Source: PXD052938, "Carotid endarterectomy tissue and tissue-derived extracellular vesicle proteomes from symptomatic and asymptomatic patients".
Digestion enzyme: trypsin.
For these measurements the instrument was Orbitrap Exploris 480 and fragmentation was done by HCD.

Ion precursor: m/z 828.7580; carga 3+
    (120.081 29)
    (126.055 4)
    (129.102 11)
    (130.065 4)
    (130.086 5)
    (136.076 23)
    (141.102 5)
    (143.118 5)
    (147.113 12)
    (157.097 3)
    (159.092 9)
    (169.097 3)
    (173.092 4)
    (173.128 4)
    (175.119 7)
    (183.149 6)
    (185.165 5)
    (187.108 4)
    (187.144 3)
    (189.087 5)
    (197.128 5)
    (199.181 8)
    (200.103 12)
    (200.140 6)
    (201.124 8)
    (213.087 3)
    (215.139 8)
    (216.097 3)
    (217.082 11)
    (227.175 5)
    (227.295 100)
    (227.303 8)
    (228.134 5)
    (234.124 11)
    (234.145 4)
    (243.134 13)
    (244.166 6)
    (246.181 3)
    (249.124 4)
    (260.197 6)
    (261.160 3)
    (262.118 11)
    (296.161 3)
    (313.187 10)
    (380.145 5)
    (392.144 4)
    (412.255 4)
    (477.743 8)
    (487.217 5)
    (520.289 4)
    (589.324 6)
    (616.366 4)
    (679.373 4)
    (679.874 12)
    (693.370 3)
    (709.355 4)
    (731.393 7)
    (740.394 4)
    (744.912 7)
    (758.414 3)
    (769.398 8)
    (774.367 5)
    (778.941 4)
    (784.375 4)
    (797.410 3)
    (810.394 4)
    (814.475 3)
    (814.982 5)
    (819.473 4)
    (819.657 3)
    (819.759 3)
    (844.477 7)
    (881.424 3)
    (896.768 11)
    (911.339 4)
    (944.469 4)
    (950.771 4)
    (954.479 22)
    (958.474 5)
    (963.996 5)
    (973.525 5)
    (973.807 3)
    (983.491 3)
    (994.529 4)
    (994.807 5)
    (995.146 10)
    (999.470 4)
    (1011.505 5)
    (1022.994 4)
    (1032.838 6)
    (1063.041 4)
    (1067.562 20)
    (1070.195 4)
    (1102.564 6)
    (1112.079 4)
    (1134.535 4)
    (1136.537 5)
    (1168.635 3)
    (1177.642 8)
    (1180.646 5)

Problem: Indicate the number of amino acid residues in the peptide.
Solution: Peptide length = 22 residues.

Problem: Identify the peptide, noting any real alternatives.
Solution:
1) NFVASHIANILN[+0.9840]SEELDIQDLK (prob. 95%)

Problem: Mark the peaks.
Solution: F immonium (120.08) | y1-H2O (129.10) | y1-NH3 (130.09) | y1 (147.11) | a2 (234.12) | y2 (260.20) | b2 (262.12) | int IANI (412.26) | b9 2+ (477.74) | y5 (616.37) | y12 2+ (709.36) | y6 (731.39) | b7 (769.40) | y7 (844.48) | b9 (954.48) | y8 (973.53) | b10 (1067.56) | y9 (1102.56) | y20 2+ (1112.08) | b11 (1180.65)